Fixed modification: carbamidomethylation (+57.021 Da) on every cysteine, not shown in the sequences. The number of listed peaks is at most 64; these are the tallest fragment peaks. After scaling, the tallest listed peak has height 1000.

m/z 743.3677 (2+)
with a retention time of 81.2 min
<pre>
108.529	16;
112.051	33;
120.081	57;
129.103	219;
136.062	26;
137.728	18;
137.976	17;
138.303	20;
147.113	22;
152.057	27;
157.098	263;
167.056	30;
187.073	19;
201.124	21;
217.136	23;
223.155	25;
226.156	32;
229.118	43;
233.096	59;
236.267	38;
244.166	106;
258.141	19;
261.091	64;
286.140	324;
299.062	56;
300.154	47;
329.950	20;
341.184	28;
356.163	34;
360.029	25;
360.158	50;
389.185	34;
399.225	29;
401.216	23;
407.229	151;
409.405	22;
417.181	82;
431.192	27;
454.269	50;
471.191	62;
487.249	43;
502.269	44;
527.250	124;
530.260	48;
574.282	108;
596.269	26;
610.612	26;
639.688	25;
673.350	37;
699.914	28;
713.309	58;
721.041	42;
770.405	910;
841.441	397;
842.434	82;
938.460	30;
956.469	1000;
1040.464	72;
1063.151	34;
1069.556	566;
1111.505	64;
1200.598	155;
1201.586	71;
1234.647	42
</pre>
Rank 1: GVEMLDAPVSGGEPK
Est. probability: 0.99
Other contenders: none
Chemical formula: C63H104N16O23S
Monoisotopic mass: 1484.7181 Da
Explained intensity: 78%
Cleavages seen: 11 of 14
Order not fixed by the main ion series: G1-V2, G11-E13
Assignments: y(10) (956.469); y(8) (770.405); y(11) (1069.556); y(9) (841.441); b(3) (286.140); b(2) (157.098); a(2) (129.103); y(12) (1200.598); internal PVSGGE (527.250); y(6) (574.282); y(2) (244.166); b(4) (417.181); internal EM (261.091); internal EM-CO (233.096); internal VEM (360.158); b(5) (530.260); internal LDA (300.154); a(5) (502.269); internal VE (229.118); y(5) (487.249); y(7) (673.350); a(4) (389.185); y(2)-H2O (226.156); y(10)-H2O (938.460); internal PVSG (341.184); y(1) (147.113); internal VE-CO (201.124); a(3) (258.141); internal DA (187.073)

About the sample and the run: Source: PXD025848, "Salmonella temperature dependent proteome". Sample: Salmonella enterica subsp. enterica serovar Typhimurium str. 14028S. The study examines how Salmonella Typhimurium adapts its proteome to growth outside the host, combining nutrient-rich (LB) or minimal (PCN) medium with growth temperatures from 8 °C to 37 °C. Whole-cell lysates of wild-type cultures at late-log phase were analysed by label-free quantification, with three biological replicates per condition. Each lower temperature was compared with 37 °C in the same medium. Conditions of this sample: strain: 14028s (NCTC 12023); genotype: wild type; material: whole cell lysate; treatment: growth temperature 20 °C; medium: LB medium. Digestion enzyme: trypsin. For these measurements the instrument was Q Exactive.